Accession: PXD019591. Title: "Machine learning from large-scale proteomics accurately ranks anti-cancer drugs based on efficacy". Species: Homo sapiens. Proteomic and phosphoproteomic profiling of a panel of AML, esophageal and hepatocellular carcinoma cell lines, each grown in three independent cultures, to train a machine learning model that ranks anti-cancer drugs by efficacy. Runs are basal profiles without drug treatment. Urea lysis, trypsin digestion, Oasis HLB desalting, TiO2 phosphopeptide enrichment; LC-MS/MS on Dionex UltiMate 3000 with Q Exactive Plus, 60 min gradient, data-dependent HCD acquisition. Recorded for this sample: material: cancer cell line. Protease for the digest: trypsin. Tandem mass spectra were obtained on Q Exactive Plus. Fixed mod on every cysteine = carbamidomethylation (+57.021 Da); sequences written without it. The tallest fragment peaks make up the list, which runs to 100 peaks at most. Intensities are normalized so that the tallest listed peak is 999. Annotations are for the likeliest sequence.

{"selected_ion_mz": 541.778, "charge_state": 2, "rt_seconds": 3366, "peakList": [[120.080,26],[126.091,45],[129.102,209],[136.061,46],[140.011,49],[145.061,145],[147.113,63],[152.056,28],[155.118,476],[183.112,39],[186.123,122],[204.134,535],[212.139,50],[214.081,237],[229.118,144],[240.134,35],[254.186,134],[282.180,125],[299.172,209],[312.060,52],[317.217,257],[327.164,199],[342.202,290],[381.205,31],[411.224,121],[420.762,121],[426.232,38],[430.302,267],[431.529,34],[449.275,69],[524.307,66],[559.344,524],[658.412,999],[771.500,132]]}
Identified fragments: 147.11: y1, 204.13: y2, 317.22: y3, 430.30: y4, 658.41: y6, 771.50: y7, 145.06: b2, 312.06: b3, 129.10: y1-H2O, 186.12: y2-H2O, 420.76: y8-H3PO4^2, 449.28: y9-H3PO4^2, 214.08: b3-H3PO4, 327.16: b4-H3PO4, 229.12: internal LD, 342.20: internal LDI
Proposed peptide: SGS(+79.97)LDIILGK
Confidence: 45%
Runners-up: SGLS(+79.97)DIILGK, probability 25%
These differ by one swap of neighbours.
Precursor neutral mass: 1081.541 Da